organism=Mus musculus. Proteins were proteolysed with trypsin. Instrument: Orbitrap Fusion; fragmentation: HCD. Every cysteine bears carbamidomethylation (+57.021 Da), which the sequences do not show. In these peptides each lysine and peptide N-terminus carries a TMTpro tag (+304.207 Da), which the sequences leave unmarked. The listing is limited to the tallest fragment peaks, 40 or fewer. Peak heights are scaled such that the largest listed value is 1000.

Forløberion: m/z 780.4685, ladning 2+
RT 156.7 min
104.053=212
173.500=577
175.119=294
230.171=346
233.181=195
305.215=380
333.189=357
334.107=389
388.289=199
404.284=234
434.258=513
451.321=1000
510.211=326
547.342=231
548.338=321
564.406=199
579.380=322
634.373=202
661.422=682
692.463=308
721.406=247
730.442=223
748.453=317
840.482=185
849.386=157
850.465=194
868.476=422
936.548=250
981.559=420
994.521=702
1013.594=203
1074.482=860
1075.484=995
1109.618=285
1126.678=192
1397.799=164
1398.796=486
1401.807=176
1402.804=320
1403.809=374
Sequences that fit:
#1 ELSSFIQK (0.99)
Calculated monoisotopic mass: 1558.9216 Da | Explained intensity: 35% | Backbone bonds with an ion: 7 of 7 | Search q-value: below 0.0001 | From protein: Vitamin D-binding protein (GC, Q3MHN5) | Residues: 394-401 | Species: Bos taurus
Assignments: 451.321 -> y1; 579.380 -> y2; 692.463 -> y3; 1013.594 -> y6; 1126.678 -> y7; 434.258 -> b1; 547.342 -> b2; 634.373 -> b3; 721.406 -> b4; 868.476 -> b5; 981.559 -> b6; 1109.618 -> b7; 850.465 -> b5-H2O; 840.482 -> a5; 305.215 -> whole tag
Probable second peptide in the scan: VSGISMDVAVPENTGQDSAR/3 at m/z 779.73, with 175.119 -> y1; 333.189 -> y3; 548.338 -> b3; 661.422 -> b4; 748.453 -> b5; 994.521 -> b7; 1074.482 -> y10